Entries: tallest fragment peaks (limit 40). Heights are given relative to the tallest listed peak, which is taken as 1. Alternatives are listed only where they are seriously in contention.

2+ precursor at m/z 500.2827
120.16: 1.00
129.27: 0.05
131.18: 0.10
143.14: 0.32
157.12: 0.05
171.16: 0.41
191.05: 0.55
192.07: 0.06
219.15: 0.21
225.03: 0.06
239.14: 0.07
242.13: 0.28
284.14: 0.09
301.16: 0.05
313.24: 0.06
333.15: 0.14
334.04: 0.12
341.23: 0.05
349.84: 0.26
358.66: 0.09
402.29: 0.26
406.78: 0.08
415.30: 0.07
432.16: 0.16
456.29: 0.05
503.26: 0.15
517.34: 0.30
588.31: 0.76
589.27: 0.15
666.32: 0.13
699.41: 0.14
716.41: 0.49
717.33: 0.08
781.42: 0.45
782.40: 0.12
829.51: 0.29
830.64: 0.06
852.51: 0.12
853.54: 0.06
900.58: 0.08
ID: VALQADGGIR (99%)
Modified residues: none | Chemical formula: C42H74N14O14 | Precursor mass error: -0.0 ppm | Bonds covered: 6 of 9 | Measured neutral mass: 998.551 Da
Explained peaks:
588.31: y6
716.41: y7
171.16: b2
143.14: a2
517.34: y5
829.51: y8
402.29: y4
349.84: y7-H2O++
589.27: y6 isotope
699.41: y7-NH3
284.14: b3
358.66: y7++
717.33: y7 isotope
900.58: y9
415.30: y8++
830.64: y8 isotope
157.12: y1-H2O

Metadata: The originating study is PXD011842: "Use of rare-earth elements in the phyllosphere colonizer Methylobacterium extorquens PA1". The sample was sourced from Methylorubrum extorquens PA1. Sample details: strain: PA1; material: bacterial cells. Protease: trypsin. MS/MS on Orbitrap Fusion, fragmentation by HCD. Fragments were measured at unit resolution, so match them within 0.5 m/z.